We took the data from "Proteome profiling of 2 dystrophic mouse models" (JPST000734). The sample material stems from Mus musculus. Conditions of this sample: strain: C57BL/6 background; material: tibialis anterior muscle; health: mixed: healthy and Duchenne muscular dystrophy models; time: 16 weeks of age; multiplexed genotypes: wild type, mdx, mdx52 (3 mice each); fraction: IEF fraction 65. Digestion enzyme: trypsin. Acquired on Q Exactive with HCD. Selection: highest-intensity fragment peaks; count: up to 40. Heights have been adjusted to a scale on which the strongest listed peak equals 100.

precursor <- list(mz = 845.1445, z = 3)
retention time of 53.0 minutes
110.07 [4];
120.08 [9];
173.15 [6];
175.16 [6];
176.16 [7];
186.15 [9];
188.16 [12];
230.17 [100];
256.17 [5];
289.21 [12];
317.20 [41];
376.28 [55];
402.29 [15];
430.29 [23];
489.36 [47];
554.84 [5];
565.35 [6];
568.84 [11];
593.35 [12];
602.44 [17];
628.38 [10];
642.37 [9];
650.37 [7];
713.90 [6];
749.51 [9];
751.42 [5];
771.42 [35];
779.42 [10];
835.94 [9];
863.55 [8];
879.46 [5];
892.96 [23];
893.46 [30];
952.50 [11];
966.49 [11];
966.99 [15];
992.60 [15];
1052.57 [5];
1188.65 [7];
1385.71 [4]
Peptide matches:
* [TMT6plex]-SIYGEK[TMT6plex]FE[Methyl]DENFILK[TMT6plex] (confidence 85%)
Formula: C110[13C]12H188N21[15N]3O33 | Calculated monoisotopic mass: 2532.4084 Da | Precursor error: +1.3 ppm | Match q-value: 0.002 | Protein's organism: Mus musculus | Neutral mass: 2532.412 Da | Residues the ladder does not order: none
Fragment assignments:
y1: 376.28
y2: 489.36
y3: 602.44
y4: 749.51
y5: 863.55
y6: 992.60
y13++: 1052.57
b1: 317.20
b2: 430.29
b3: 593.35
b4: 650.37
b5: 779.42
b6++: 568.84
b7++: 642.37
b8++: 713.90
b9++: 771.42
b10++: 835.94
b11++: 892.96
b12++: 966.49
a1: 289.21
a2: 402.29
a3: 565.35
a5: 751.42
imm F: 120.08
intact tag: 230.17
b11++ isotope: 893.46
b12++ isotope: 966.99